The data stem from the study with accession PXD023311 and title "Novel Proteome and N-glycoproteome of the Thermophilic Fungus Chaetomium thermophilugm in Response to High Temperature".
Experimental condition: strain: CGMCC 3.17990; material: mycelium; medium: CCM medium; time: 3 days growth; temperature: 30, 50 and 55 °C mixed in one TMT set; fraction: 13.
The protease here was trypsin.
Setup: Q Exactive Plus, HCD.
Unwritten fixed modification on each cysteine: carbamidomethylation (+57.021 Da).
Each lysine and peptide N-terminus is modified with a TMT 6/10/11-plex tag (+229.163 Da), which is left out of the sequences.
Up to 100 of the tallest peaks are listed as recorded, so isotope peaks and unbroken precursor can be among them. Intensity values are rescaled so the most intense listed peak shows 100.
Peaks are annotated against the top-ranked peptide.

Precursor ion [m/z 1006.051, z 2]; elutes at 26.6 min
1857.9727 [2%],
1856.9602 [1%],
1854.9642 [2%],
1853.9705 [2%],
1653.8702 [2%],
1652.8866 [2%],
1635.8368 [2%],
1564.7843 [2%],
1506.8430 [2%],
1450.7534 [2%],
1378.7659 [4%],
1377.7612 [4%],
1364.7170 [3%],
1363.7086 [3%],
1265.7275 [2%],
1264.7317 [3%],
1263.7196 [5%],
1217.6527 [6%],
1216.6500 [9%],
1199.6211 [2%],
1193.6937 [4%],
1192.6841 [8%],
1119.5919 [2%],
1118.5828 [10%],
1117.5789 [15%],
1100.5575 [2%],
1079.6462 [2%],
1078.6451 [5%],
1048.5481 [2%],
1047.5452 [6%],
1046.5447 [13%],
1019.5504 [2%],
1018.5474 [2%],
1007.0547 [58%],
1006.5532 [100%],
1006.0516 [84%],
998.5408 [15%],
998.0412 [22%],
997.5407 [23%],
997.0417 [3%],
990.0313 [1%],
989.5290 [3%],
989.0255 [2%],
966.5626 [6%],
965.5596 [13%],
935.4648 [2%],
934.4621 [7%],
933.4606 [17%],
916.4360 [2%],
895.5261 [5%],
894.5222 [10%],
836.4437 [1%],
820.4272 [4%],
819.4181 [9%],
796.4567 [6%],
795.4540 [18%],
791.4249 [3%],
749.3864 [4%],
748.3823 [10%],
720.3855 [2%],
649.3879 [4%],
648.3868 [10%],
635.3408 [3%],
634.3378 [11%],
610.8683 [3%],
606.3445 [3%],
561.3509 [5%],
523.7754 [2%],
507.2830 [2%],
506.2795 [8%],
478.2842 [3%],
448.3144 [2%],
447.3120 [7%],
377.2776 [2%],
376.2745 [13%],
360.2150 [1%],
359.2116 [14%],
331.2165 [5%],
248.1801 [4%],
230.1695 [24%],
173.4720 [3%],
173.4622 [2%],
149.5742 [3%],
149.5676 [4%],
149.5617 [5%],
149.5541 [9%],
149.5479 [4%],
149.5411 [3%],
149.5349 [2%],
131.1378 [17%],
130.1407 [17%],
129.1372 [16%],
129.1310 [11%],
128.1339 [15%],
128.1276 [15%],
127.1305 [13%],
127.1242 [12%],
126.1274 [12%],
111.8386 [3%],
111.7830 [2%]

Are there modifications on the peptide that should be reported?
No.

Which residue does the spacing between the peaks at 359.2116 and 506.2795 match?
Difference 147.0679, in line with phenylalanine (F) (residue mass 147.0684).

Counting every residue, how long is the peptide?
Peptide length = 14 residues.

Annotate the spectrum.
y1 +K = 376.27, y2 +A = 447.31, y3 +N = 561.35, y4 +S = 648.39, y5 +F = 795.45, y6 +V = 894.52, y7 +A = 965.56, y8 +L = 1078.65, y9 +N = 1192.68, y10 +A = 1263.72, y11 +N = 1377.76, y13 +FQ = 1652.89, b1 +E = 359.21, b2 +F = 506.28, b3 +Q = 634.34, b4 +N = 748.38, b5 +A = 819.42, b6 +N = 933.46, b7 +L = 1046.54, b8 +A = 1117.58, b9 +V = 1216.65, b10 +F = 1363.71, b11 +S = 1450.75, b12 +N = 1564.78, b13 +A = 1635.84, b6-NH3 = 916.44, b8-NH3 = 1100.56, b9-NH3 = 1199.62, a1 = 331.22, a2 = 478.28, a3 = 606.34, a4 = 720.39, a5 = 791.42, a7 = 1018.55, p-H2O^2 = 997.04, p-NH3^2 = 997.54, p^2 = 1006.05, cleaved tag = 230.17, tag reporter = 126.13, tag reporter = 127.12, tag reporter = 127.13, tag reporter = 128.13, tag reporter = 128.13, tag reporter = 129.13, tag reporter = 129.14, tag reporter = 130.14, tag reporter = 131.14, b1 iso1 = 360.22, y1 iso1 = 377.28, y2 iso1 = 448.31, b2 iso1 = 507.28, b3 iso1 = 635.34, y4 iso1 = 649.39, b4 iso1 = 749.39, y5 iso1 = 796.46, b5 iso1 = 820.43, y6 iso1 = 895.53, b6 iso1 = 934.46, b6 iso2 = 935.46, y7 iso1 = 966.56, p-NH3^2 iso1 = 998.04, p-NH3^2 iso2 = 998.54, p^2 iso1 = 1006.55, p^2 iso2 = 1007.05, a7 iso1 = 1019.55, b7 iso1 = 1047.55, b7 iso2 = 1048.55, y8 iso1 = 1079.65, b8 iso1 = 1118.58, b8 iso2 = 1119.59, y9 iso1 = 1193.69, b9 iso1 = 1217.65, y10 iso1 = 1264.73, y10 iso2 = 1265.73, b10 iso1 = 1364.72, y11 iso1 = 1378.77

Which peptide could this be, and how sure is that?
EFQNANLAVFSNAK
Confidence in the match: near certain